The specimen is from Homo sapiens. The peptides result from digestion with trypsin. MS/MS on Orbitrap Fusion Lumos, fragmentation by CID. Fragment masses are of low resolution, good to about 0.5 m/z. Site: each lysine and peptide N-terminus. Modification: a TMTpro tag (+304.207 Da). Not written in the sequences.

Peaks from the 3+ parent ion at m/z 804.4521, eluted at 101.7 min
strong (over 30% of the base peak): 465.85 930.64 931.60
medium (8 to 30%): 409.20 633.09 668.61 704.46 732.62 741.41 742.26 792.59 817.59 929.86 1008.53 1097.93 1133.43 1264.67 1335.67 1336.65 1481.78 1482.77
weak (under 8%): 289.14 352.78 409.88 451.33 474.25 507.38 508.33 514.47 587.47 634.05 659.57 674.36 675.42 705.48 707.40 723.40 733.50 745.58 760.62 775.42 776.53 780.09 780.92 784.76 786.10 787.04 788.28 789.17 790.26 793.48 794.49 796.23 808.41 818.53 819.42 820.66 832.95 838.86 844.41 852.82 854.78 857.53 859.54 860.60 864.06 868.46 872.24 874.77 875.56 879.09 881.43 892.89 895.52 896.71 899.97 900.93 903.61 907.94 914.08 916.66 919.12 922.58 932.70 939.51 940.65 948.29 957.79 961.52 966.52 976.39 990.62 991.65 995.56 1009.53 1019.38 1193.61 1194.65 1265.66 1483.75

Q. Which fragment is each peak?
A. y3 +AAQ (289.14), y5 +GQ (474.25), y7 +SL (674.36), y8 +T (775.42), y16 (1481.78), b5 (704.46), b6 +L (817.59), b6 2+ (409.20), b7 +I (930.64), b7 2+ (465.85), b12 (1335.67), b12 2+ (668.61), b21 2+ (1097.93), b22 2+ +A (1133.43), b5 isotope (705.48), b6 isotope (818.53), b7 isotope (931.60), b12 isotope (1336.65), y16 isotope (1482.77)

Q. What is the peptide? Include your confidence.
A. VTGAALIPPPGGTSLTSLGQAAQ [confident, 99%]

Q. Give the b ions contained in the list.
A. b5, b6, b7, b12, b21 and b22.

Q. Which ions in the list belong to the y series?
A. y3, y5, y7, y8 and y16.